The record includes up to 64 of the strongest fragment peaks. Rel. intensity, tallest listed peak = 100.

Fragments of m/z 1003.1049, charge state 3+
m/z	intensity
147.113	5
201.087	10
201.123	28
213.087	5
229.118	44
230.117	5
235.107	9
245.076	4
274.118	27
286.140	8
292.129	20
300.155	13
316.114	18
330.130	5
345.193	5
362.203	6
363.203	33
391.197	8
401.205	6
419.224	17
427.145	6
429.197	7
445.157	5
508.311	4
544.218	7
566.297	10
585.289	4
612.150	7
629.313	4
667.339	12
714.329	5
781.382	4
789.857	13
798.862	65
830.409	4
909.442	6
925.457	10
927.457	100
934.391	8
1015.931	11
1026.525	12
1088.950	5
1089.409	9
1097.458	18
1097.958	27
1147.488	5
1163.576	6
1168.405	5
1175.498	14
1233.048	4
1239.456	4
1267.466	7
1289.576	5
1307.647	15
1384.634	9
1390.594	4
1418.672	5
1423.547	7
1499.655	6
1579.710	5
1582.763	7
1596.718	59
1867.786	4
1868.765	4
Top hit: VEAEDVGVYYCM[Oxidation]QQREYPYTFGGGTK via the M+1 peak
Confidence: uncertain
Other candidates: VEAEDVGVYYCM[Oxidation]Q[Deamidated]QREYPYTFGGGTK (outside chance); VEAEDVGVYYCM[Oxidation]QQ[Deamidated]REYPYTFGGGTK (outside chance)
A deamidated peptide is hard to tell from a heavier isotope of the unmodified one.
Observed mass: 3006.293 Da (M+1 peak)
Explained peaks for the first candidate: 147.113 [y1], 362.203 [y4], 419.224 [y5], 566.297 [y6], 667.339 [y7], 830.409 [y8], 927.457 [y9], 1289.576 [y22^2], 229.118 [b2], 300.155 [b3], 429.197 [b4], 544.218 [b5], 909.442 [y9-H2O], 201.123 [a2], 401.205 [a4], 316.114 [internal-AED], 330.130 [internal-EAE], 445.157 [internal-EAED]

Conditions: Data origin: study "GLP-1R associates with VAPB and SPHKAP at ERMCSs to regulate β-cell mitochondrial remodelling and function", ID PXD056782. The sample material stems from Rattus norvegicus. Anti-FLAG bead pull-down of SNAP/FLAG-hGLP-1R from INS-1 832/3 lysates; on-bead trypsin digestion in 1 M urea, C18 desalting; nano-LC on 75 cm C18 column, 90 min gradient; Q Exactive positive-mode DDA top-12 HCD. Sample conditions: material: beta cell line (insulinoma cells); extract: anti-FLAG co-immunoprecipitate, on-bead tryptic digest. Peptides were produced with trypsin as the protease. Data were collected with HCD fragmentation on Q Exactive.